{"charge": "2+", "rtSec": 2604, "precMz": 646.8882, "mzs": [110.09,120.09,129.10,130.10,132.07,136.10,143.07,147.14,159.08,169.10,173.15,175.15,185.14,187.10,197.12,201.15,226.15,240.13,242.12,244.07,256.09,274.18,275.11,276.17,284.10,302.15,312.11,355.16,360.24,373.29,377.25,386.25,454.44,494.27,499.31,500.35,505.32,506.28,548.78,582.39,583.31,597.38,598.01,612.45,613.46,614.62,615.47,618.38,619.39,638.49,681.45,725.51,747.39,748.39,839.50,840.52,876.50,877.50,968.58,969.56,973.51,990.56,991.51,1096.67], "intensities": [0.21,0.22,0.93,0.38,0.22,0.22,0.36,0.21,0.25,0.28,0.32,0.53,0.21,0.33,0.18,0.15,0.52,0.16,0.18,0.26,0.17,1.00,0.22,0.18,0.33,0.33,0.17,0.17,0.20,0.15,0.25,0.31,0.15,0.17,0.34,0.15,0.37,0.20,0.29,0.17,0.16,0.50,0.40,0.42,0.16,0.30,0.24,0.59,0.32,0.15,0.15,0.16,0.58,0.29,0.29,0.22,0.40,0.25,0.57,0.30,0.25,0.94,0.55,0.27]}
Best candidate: VPKENILLGPGR (low); else VPKENIILGPGR (low)
Peak labels, assuming the first: y1 at 175.15 | y4 at 386.25 | y5 at 499.31 | y6 at 612.45 | y7 at 725.51 | y8 at 839.50 | y9 at 968.58 | y10 at 1096.67 | y10²⁺ at 548.78 | y11²⁺ at 597.38 | b2 at 197.12 | b6 at 681.45 | y3-NH3 at 312.11 | a2 at 169.10 | b4 or b8²⁺ at 454.44 | y5 M+1 at 500.35 | y6 M+1 at 613.46 | y9 M+1 at 969.56

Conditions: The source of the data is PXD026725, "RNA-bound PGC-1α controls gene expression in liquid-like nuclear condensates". Derived from Mus musculus. The digesting enzyme was trypsin. Fragment tolerance: 0.5 m/z.